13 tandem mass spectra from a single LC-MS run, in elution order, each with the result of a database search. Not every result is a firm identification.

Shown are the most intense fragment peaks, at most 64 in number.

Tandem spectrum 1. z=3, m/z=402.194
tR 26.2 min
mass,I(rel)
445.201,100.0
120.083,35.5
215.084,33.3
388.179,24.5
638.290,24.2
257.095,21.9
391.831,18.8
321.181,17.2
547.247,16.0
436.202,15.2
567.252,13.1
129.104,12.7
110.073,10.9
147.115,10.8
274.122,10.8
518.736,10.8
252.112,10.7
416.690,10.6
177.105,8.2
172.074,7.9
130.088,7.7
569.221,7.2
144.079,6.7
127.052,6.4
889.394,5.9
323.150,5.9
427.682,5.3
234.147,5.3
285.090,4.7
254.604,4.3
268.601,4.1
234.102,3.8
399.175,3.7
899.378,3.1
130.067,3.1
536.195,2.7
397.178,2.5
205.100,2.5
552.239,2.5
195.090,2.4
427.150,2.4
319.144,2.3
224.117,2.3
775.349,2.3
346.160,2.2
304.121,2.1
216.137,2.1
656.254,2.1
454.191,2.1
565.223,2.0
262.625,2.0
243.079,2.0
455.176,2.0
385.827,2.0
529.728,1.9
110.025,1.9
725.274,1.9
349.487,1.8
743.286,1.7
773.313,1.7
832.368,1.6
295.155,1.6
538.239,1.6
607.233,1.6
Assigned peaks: none
Peptide call: unassigned

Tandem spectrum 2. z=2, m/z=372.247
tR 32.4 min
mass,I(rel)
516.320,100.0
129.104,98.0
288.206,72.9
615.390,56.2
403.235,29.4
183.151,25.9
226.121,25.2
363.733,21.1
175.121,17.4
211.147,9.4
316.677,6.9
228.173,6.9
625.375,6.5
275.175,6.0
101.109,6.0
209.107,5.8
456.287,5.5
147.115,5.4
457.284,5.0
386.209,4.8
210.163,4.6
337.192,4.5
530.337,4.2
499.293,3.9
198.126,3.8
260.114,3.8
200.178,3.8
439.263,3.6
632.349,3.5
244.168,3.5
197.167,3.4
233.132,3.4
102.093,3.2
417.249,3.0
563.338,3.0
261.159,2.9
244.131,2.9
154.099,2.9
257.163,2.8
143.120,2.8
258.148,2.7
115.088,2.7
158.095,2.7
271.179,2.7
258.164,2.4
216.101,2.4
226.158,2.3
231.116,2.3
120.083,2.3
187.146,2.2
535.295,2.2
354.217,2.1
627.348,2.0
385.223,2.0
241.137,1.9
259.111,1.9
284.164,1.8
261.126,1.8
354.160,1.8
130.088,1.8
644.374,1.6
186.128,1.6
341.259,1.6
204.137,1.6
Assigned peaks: none
Peptide call: no reliable match

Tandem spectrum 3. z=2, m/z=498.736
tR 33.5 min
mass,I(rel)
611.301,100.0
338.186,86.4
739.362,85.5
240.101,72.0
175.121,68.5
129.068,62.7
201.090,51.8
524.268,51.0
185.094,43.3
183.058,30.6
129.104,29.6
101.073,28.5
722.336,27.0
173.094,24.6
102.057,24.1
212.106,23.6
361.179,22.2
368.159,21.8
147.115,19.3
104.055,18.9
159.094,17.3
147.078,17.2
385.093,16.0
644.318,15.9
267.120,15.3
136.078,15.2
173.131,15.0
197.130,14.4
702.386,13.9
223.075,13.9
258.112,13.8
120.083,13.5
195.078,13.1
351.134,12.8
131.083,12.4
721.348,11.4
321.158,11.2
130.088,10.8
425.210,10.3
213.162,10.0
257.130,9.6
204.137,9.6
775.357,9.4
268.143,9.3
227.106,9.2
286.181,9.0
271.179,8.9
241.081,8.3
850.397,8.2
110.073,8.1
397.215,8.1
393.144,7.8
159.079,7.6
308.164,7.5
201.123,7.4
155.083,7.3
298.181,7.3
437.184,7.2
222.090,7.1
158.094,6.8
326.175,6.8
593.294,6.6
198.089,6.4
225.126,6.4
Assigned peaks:
* 175.121 = y1
* 338.186 = y2
* 524.268 = y3
* 611.301 = y4
* 739.362 = y5
* 258.112 = b2
* 158.094 = y1-NH3
* 321.158 = y2-NH3
* 593.294 = y4-H2O
* 721.348 = y5-H2O
* 722.336 = y5-NH3
* 361.179 = y5-H2O++
* 850.397 = y6-NH3
* 425.210 = y6-H2O++
* 240.101 = b2-H2O
* 368.159 = b3-H2O
* 102.057 = a1
* 257.130 = internal QQ
* 437.184 = internal SWY
* 101.073 = immonium Q
* 136.078 = immonium Y
* 159.094 = immonium W
Peptide call: EQQSWYR, probability 0.90
PTMs: none; Chemical formula: C44H61N13O14; Calculated monoisotopic mass: 995.4461 Da; Cleavages seen: 5 of 6; Order taken from the database: E1-Q2

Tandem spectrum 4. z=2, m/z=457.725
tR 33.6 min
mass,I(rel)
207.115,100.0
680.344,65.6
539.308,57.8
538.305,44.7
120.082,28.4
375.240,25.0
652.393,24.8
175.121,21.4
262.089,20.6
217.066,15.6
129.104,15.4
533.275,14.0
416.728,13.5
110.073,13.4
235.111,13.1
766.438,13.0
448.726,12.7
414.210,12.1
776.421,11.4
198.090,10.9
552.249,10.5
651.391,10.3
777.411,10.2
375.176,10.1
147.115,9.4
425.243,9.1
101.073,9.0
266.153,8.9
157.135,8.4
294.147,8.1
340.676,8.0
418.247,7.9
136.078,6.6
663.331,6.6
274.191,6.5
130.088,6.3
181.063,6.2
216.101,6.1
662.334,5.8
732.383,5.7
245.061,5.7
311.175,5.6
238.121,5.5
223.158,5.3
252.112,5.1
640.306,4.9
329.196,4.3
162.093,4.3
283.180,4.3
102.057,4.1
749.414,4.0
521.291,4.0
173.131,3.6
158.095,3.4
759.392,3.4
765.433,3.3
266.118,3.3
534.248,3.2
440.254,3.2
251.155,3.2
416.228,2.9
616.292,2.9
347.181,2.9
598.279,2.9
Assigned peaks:
* 147.115 = y1
* 418.247 = y3
* 533.275 = y4
* 680.344 = y5
* 340.676 = y5++
* 414.210 = y6++
* 235.111 = b2
* 129.104 = y1-H2O
* 130.088 = y1-NH3
* 662.334 = y5-H2O
* 207.115 = a2
* 448.726 = precursor-H2O++
* 120.082 = immonium F
Peptide call: SFFDRDK, probability 0.85
PTMs: none; Chemical formula: C41H59N11O13; Calculated monoisotopic mass: 913.4294 Da; Cleavages seen: 5 of 6; Protein match: MarR family transcriptional regulator (KII88_04670, A0AB35FZI1); Position in protein: 193-199; Order taken from the database: R5-D6
Apparently also in the isolation window: M[+15.9949]NIYTVR/2 at m/z 456.74, with y1 175.121, b2 262.089, y2 274.191, b3 375.176, y3 375.240, y4 538.305, y5 651.391, y6 765.433

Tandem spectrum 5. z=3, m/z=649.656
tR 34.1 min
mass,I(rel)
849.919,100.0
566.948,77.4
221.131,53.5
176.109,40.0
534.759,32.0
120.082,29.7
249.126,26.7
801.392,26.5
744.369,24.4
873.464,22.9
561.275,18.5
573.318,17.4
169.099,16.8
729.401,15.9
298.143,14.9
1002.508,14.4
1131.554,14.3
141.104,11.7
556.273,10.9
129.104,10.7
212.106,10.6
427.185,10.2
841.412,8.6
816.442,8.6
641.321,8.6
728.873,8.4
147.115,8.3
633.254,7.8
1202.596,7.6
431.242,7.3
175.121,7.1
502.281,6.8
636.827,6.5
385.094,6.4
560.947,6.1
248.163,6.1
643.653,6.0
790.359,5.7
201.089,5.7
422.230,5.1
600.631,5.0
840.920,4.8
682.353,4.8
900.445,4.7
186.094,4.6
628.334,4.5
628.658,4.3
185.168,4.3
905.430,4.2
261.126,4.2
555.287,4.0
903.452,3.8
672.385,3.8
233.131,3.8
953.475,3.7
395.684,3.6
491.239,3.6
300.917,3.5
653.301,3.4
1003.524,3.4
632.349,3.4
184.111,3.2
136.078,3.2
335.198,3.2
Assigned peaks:
* 175.121 = y1
* 653.301 = y5
* 790.359 = y6
* 395.684 = y6++
* 903.452 = y7
* 1002.508 = y8
* 728.873 = y13++
* 491.239 = b5
* 682.353 = b14-H2O++
* 643.653 = precursor-H2O+++
* 120.082 = immonium F
Peptide call: SGM[+15.9949]KAPQTAGVIHSDFER, probability 0.40

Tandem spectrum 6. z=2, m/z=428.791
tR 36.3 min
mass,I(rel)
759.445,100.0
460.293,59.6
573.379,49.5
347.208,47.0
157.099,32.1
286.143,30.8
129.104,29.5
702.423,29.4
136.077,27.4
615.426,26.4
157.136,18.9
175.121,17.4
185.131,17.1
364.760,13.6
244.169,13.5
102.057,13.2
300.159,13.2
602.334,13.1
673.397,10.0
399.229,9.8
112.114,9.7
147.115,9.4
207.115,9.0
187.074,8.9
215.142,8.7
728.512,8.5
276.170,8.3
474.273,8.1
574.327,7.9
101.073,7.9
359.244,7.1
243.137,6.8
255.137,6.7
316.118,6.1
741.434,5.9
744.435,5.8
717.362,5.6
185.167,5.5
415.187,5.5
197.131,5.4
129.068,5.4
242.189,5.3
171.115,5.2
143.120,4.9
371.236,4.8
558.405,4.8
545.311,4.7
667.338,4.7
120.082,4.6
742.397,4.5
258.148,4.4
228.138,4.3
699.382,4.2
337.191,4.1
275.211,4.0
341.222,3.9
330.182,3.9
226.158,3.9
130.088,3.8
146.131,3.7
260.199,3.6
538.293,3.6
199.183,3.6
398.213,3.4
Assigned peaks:
* 147.115 = y1
* 260.199 = y2
* 615.426 = y5
* 728.512 = y6
* 364.760 = y6++
* 129.104 = y1-H2O
* 130.088 = y1-NH3
* 242.189 = y2-H2O
* 101.073 = a1
Peptide call: QLNKILK, probability 0.55
Apparently also in the isolation window: VGELIATR/2 at m/z 429.76, with b2 157.099, y1 175.121, y2 276.170, b3 286.143, y3 347.208, b4 399.229, y4 460.293, y5 573.379, y6 702.423, y7 759.445

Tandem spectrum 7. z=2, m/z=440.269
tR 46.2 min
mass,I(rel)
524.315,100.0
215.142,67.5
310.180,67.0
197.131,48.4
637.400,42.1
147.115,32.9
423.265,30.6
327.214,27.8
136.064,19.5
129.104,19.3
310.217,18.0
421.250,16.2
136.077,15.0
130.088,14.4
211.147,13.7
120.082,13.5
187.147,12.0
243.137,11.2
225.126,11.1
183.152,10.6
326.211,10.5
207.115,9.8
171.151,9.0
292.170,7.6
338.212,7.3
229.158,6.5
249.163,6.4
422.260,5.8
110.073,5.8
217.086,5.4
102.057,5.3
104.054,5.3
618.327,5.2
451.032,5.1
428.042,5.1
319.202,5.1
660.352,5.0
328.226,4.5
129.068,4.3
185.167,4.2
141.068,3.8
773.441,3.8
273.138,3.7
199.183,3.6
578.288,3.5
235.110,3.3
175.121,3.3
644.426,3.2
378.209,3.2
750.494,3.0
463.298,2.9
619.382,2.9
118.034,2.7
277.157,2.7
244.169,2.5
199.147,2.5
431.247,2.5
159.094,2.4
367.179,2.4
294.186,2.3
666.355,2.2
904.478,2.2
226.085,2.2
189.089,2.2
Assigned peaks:
* 147.115 = y1
* 310.180 = y2
* 423.265 = y3
* 524.315 = y4
* 637.400 = y5
* 319.202 = y5++
* 243.137 = b2
* 129.104 = y1-H2O
* 130.088 = y1-NH3
* 292.170 = y2-H2O
* 225.126 = b2-H2O
* 338.212 = b3-H2O
* 102.057 = a1
* 215.142 = a2
* 328.226 = a3
* 249.163 = internal LY-CO
* 277.157 = internal LY
* 378.209 = internal TLY
* 136.077 = immonium Y
Peptide call: ELITLYK, probability 0.85
PTMs: none; Chemical formula: C42H70N8O12; Calculated monoisotopic mass: 878.5113 Da; Cleavages seen: 5 of 6; Order taken from the database: E1-L2

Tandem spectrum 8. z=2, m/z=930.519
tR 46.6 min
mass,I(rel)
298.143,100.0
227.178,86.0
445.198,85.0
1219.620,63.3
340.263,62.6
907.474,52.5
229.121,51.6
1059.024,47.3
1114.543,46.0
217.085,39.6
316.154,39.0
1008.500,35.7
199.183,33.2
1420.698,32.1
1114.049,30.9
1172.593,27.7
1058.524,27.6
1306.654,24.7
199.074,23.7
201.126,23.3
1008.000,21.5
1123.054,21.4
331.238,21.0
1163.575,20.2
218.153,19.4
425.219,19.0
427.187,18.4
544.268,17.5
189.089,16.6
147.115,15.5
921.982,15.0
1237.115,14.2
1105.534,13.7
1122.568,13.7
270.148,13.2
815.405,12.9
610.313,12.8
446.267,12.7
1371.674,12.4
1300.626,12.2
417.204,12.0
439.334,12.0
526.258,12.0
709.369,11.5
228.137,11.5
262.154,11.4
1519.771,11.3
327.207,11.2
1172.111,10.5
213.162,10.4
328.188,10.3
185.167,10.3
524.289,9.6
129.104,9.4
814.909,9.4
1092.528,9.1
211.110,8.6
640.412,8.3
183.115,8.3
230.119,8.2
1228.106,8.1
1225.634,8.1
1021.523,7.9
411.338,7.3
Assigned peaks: none
Peptide call: unidentified

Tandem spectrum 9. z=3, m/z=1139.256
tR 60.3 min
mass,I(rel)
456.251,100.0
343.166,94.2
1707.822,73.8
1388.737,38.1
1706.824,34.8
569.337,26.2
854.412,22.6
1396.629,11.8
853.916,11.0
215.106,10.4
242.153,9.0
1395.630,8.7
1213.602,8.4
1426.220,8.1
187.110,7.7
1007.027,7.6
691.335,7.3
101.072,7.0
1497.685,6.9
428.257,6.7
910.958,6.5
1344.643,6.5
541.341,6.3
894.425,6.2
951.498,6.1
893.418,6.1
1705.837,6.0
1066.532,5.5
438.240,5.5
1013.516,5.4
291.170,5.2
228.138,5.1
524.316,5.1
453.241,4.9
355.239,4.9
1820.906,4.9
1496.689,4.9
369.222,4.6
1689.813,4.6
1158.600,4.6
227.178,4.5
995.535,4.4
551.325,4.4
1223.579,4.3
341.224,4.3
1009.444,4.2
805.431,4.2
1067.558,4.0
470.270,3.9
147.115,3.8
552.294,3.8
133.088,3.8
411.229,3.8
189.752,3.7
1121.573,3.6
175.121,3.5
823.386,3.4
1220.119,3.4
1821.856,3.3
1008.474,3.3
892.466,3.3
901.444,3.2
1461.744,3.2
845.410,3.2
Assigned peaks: none
Peptide call: no reliable match

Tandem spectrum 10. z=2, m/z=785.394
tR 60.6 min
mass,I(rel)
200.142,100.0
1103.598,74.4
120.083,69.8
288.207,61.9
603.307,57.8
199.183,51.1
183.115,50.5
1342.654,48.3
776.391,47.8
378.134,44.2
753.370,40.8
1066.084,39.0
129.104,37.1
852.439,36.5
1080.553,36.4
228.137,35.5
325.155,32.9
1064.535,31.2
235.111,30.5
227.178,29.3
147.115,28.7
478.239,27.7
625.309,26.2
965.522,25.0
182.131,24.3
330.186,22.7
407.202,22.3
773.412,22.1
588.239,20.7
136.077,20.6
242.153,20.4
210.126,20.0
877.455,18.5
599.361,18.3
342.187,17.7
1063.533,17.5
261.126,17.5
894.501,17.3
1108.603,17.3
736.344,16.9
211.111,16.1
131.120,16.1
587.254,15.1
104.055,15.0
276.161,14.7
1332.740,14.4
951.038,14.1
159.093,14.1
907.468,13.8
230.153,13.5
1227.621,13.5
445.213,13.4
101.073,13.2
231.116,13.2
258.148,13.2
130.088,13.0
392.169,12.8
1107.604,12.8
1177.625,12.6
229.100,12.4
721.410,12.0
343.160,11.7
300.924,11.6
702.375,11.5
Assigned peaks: none
Peptide call: none found

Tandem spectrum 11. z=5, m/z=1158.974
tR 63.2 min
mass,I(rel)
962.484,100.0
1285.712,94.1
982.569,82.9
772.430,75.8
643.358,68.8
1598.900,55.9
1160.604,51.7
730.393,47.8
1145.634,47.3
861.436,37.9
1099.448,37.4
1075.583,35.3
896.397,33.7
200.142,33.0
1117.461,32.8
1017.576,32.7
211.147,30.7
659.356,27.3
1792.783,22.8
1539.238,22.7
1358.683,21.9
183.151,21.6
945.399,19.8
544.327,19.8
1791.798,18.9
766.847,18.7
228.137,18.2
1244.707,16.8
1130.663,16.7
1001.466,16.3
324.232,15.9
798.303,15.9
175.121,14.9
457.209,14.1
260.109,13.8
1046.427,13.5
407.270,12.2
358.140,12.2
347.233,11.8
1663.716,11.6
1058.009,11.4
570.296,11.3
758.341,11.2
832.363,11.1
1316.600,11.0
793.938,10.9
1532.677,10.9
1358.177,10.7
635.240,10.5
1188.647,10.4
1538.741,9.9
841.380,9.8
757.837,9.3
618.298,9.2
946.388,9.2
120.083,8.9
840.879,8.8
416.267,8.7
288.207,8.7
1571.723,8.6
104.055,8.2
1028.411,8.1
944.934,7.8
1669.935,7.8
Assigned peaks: none
Peptide call: no reliable match

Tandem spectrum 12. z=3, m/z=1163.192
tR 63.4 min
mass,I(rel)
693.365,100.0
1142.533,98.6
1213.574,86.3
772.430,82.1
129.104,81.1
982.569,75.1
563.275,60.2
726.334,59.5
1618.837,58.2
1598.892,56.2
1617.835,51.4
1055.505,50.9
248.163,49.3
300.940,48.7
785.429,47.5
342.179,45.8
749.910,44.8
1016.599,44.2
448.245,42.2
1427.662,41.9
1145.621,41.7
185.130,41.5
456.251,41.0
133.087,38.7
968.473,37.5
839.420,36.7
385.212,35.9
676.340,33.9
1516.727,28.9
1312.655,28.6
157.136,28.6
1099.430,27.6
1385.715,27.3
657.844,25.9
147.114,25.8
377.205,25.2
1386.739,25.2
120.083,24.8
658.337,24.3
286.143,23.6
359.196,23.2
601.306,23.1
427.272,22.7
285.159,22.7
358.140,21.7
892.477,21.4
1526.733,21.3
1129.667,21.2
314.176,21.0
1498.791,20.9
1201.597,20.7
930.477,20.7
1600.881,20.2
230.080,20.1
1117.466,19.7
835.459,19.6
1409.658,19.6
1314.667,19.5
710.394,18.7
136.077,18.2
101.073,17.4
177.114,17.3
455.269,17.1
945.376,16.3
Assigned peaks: none
Peptide call: unidentified

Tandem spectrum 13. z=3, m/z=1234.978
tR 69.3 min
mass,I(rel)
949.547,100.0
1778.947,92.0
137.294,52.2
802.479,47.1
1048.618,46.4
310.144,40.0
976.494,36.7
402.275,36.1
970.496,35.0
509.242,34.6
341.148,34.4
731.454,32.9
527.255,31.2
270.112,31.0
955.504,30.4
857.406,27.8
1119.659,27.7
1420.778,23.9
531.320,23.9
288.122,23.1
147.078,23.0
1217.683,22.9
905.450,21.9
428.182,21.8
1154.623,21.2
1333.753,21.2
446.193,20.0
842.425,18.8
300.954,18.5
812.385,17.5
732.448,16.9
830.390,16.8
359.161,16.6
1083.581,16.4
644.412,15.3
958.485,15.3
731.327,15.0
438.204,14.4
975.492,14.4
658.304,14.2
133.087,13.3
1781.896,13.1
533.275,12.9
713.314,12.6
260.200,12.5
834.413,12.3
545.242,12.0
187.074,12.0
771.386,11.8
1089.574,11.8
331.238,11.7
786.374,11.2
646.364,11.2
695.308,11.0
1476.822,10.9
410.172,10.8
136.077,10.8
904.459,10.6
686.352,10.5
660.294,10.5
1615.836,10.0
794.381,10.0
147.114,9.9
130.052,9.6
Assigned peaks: none
Peptide call: no reliable match

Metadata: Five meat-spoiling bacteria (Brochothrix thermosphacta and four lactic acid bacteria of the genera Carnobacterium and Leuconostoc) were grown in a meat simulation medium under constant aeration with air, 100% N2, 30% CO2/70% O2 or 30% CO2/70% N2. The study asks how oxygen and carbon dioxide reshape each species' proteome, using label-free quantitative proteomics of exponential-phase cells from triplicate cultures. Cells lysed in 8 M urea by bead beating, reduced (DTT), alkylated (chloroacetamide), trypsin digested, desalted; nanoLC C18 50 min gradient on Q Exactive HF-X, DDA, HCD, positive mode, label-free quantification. Experimental condition: material: bacterial cells; medium: meat simulation medium; time: exponential growth phase. The peptides come from proteins digested with trypsin. MS2 spectra: HCD, acquired on Q Exactive HF-X.